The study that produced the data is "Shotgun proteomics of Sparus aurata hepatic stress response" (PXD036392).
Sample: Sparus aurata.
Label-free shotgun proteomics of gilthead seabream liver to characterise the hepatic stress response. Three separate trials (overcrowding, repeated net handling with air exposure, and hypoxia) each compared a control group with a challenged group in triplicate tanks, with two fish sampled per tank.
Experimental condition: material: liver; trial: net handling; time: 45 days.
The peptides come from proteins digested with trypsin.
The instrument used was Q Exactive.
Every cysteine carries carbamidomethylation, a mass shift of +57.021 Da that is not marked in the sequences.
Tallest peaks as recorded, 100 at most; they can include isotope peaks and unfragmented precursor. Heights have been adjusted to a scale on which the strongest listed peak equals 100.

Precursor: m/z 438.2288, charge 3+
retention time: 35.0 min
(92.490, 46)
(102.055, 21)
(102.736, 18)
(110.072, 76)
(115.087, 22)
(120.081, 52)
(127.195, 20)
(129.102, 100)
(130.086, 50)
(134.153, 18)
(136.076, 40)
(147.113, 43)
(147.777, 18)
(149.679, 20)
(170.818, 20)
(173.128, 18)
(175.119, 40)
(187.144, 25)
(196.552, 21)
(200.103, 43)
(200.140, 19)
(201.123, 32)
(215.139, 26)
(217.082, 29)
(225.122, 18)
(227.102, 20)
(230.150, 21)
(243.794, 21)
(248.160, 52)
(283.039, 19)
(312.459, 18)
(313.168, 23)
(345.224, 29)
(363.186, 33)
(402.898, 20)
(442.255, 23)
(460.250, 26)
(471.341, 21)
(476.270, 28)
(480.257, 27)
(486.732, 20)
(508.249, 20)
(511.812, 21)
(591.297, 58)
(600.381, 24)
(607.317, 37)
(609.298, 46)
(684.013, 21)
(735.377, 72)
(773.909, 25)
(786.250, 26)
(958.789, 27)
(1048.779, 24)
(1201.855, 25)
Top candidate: TLHQEILDDTK
Confidence in the match: near certain
Other contenders: none in contention
Modifications: none | Formula: C56H93N15O21 | Monoisotopic mass: 1311.6670 Da | Error: -1.9 ppm | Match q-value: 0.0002 | Order not shown by the fragments: T1-L2, H3-Q4, L7-D8
Peaks accounted for:
129.10 y_1-H2O
110.07 Imm-H
591.30 y_5
248.16 y_2
130.09 y_1-NH3
609.30 b_5
147.11 y_1
363.19 y_3
480.26 b_4
215.14 b_2
187.14 a_2
102.06 Imm-E
230.15 y_2-H2O
508.25 internal LHQE